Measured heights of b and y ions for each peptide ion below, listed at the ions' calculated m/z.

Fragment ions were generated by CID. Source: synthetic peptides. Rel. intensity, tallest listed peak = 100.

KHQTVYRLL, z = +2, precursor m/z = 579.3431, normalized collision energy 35
245.186 5 y2
248.137 2 b4^2
266.161 6 b2
394.220 6 b3
401.287 2 y3
446.766 2 y7^2
457.254 11 b7^2
513.796 60 b8^2
515.296 100 y8^2
564.350 4 y4
594.336 1 b5
663.419 3 y5
764.466 16 y6
892.525 22 y7
913.500 56 b7
1026.584 2 b8
1029.584 68 y8

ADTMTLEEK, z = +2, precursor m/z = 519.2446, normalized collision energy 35
187.071 17 b2
259.645 2 y4^2
276.155 20 y2
288.119 20 b3
405.198 25 y3
419.159 13 b4
426.213 42 y7^2
483.726 7 y8^2
619.330 100 y5
633.291 14 b6
750.370 37 y6
762.334 11 b7
851.418 81 y7
891.376 8 b8
966.445 3 y8

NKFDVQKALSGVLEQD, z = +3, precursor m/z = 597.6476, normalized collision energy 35
243.145 3 b2
262.103 12 y2
391.146 7 y3
504.230 18 y4
505.241 7 b4
522.795 17 b9^2
566.311 15 b10^2
604.309 2 b5
643.851 2 y12^2
644.356 87 b12^2
660.320 5 y6
700.898 87 b13^2
732.367 4 b6
747.352 8 y7
765.420 100 b14^2
774.899 2 y14^2
829.449 52 b15^2
931.500 1 b8

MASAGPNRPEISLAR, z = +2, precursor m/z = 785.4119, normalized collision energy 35
246.156 5 y2
290.117 7 b3
359.240 7 y3
393.190 2 b8^2
441.716 11 b9^2
446.272 20 y4
471.280 7 y8^2
528.301 30 y9^2
559.356 100 y5
562.779 5 b11^2
576.828 14 y10^2
605.339 18 y11^2
606.296 11 b12^2
629.271 23 b7
640.857 36 y12^2
662.838 7 b13^2
684.373 14 y13^2
688.399 57 y6
698.356 18 b14^2
719.892 9 y14^2
882.425 16 b9
941.553 5 y8
1011.468 100 b10
1055.596 7 y9
1124.552 23 b11
1209.670 7 y11
1211.584 18 b12
1324.668 30 b13
1367.739 23 y13
1395.705 70 b14

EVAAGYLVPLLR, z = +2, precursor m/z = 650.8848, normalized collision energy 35
229.118 2 b2
288.203 5 y2
300.155 2 b3
355.750 10 y6^2
371.193 6 b4
401.287 7 y3
428.214 4 b5
498.340 100 y4
536.829 16 y10^2
586.364 1 y11^2
591.277 22 b6
597.408 49 y5
704.361 28 b7
710.492 45 y6
803.430 46 b8
873.556 16 y7
900.483 7 b9
930.577 30 y8
1001.614 10 y9
1072.651 8 y10
1126.651 4 b11